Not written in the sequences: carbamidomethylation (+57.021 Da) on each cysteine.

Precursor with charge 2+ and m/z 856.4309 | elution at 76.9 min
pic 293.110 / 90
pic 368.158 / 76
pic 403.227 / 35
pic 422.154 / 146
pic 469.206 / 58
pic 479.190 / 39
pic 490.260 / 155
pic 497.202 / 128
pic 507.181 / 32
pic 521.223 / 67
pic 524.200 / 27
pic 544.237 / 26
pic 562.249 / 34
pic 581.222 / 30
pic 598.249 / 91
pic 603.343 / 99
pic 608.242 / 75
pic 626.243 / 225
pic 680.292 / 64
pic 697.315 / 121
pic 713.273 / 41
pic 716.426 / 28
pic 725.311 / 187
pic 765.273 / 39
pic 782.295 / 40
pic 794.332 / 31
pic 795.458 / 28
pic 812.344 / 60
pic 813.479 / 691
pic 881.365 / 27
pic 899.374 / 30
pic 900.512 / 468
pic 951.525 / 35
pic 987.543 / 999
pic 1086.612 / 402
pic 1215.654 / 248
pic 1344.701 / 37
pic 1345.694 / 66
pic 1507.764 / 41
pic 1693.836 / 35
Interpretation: GFYEEVSSPLLSEVR (0.99)
Formula: C77H118N18O26; Monoisotopic mass: 1710.8465 Da; Share of listed intensity explained: 89%; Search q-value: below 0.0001; Observed mass: 1710.847 Da
What each peak is:
pic 293.110 / 90 (internal YE)
pic 368.158 / 76 (b3)
pic 403.227 / 35 (y3)
pic 422.154 / 146 (internal YEE)
pic 469.206 / 58 (a4)
pic 479.190 / 39 (b4-H2O)
pic 490.260 / 155 (y4)
pic 497.202 / 128 (b4)
pic 507.181 / 32 (?)
pic 521.223 / 67 (internal YEEV)
pic 524.200 / 27 (?)
pic 544.237 / 26 (?)
pic 562.249 / 34 (?)
pic 581.222 / 30 (?)
pic 598.249 / 91 (a5)
pic 603.343 / 99 (y5)
pic 608.242 / 75 (?)
pic 626.243 / 225 (b5)
pic 680.292 / 64 (?)
pic 697.315 / 121 (a6)
pic 713.273 / 41 (?)
pic 716.426 / 28 (y6)
pic 725.311 / 187 (b6)
pic 765.273 / 39 (?)
pic 782.295 / 40 (?)
pic 794.332 / 31 (b7-H2O)
pic 795.458 / 28 (?)
pic 812.344 / 60 (b7)
pic 813.479 / 691 (y7)
pic 881.365 / 27 (b8-H2O)
pic 899.374 / 30 (b8)
pic 900.512 / 468 (y8)
pic 951.525 / 35 (?)
pic 987.543 / 999 (y9)
pic 1086.612 / 402 (y10)
pic 1215.654 / 248 (y11)
pic 1344.701 / 37 (y12)
pic 1345.694 / 66 (?)
pic 1507.764 / 41 (y13)
pic 1693.836 / 35 (?)

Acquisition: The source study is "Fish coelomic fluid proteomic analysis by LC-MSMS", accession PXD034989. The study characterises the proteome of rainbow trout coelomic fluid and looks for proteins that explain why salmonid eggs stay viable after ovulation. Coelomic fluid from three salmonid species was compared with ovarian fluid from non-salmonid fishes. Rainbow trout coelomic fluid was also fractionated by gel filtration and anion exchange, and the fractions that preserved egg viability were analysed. The proteins had been digested by trypsin. Which instrument? timsTOF Pro.